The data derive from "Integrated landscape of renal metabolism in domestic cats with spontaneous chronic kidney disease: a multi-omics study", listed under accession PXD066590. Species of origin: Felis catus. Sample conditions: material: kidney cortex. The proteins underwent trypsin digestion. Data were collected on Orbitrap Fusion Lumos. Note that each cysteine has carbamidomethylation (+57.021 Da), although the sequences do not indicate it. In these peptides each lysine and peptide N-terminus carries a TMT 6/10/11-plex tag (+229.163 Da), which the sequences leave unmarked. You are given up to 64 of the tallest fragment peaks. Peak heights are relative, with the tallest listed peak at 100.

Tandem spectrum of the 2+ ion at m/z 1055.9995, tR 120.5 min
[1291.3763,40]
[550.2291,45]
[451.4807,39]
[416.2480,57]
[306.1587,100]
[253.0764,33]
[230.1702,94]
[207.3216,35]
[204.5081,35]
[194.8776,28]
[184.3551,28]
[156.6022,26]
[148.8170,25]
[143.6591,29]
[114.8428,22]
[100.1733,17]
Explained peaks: [(306.1587, "y(2) +MR"), (550.2291, "y(4) +ED"), (416.2480, "b(1) +W"), (230.1702, "cleaved tag")]
Likeliest peptide: WLLGETSSASQGDEDMR - low, 60%